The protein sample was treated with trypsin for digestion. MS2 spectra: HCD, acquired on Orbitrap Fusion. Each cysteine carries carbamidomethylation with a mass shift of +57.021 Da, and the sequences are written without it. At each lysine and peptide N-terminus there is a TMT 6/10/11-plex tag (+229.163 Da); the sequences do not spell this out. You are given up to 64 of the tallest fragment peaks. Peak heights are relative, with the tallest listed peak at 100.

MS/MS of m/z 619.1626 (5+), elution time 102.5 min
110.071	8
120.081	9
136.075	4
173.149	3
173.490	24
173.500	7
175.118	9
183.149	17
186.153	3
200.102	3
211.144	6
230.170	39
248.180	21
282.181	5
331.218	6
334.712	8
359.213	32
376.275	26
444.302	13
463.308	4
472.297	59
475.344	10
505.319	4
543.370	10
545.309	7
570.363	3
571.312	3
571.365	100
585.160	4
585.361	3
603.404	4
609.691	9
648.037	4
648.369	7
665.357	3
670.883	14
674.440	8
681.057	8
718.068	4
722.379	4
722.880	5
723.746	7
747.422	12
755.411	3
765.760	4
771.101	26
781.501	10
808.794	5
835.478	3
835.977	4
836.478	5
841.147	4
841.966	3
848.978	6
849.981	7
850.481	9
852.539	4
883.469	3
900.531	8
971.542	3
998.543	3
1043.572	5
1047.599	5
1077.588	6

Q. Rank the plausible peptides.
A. ELVPIAAQVDKEHRFPEAQVK (prob. 0.99)

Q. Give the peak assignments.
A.
- y1, 376.275
- y2, 475.344
- y3, 603.404
- y4, 674.440
- y6, 900.531
- y7, 1047.599
- y9(2+), 670.883
- y11(3+), 609.691
- y12(2+), 971.542
- y12(3+), 648.037
- y13(3+), 681.057
- y14(3+), 723.746
- y15(3+), 747.422
- y16(3+), 771.101
- y17(3+), 808.794
- y18(3+), 841.147
- b1, 359.213
- b2, 472.297
- b3, 571.365
- b5, 781.501
- b6, 852.539
- a1, 331.218
- a2, 444.302
- a3, 543.370
- int(PI-28), 183.149
- int(AQ), 200.102
- int(PI), 211.144
- int(PIA), 282.181
- immonium H, 110.071
- immonium F, 120.081
- intact tag, 230.170
- y12(3+) 13C, 648.369

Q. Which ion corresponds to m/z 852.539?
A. m/z 852.539 is identified as b6, representing the first 6 residues (ELVPIA), charge 1+.

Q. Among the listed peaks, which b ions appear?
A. b1, b2, b3, b5 and b6.